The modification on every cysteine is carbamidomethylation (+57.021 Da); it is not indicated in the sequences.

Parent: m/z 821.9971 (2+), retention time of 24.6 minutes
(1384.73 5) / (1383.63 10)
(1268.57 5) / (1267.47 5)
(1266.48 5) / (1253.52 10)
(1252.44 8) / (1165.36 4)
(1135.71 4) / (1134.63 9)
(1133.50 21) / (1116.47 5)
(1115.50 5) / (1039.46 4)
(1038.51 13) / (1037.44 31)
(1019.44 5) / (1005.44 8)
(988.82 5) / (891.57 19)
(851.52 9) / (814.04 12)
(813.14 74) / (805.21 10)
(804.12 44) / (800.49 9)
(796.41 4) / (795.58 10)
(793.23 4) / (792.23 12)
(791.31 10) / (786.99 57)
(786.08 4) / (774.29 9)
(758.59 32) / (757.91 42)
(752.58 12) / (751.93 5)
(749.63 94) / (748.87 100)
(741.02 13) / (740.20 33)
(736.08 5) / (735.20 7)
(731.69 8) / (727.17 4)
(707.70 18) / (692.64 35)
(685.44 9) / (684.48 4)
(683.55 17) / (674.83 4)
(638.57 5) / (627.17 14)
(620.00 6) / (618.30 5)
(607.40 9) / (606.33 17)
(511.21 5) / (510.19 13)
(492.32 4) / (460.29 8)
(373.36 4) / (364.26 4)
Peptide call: KTFTKWVNKHLIK
Match confidence: firm
Competing matches: none in contention
Modified residues: none
Calculated monoisotopic mass: 1641.9719 Da
Precursor mass error: +4.7 ppm
Explained intensity: 54%
Cleavages seen: 10 of 12
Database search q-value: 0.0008
From protein: Plectin (PLEC, Q15149)
Position in protein: 183-195
Organism: Homo sapiens
Measured neutral mass: 1641.980 Da
Residues whose order the peaks leave open: T4-K5, I12-K13
Labelled peaks: 373.36: y3, 460.29: b4-18, 492.32: y4-18, 510.19: y4, 511.21: y4+i, 606.33: b5, 692.64: b11(2+), 707.70: y11(2+), 735.20: y6-17, 748.87: b12(2+) or y12-18(2+), 752.58: y6, 757.91: y12(2+), 774.29: b6-18, 792.23: b6, 793.23: b6+i, 813.14: prec-18(2+), 851.52: y7, 891.57: b7, 1005.44: b8, 1019.44: y8-18, 1037.44: y8, 1038.51: y8+i, 1115.50: b9-18, 1116.47: b9-17, 1133.50: b9, 1134.63: b9+i, 1252.44: b10-18, 1253.52: b10-17, 1266.48: y10, 1267.47: y10+i, 1383.63: b11, 1384.73: b11+i

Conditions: Sampled organism(s): Homo sapiens. The sample: material: cultured cells; health: colorectal cancer; mixed cell lines: SW480 (non-metastatic) and SW620 (metastatic). Proteins were digested with trypsin. Source instrument: LTQ Orbitrap Velos. MS2 resolution: low (0.5 m/z tolerance).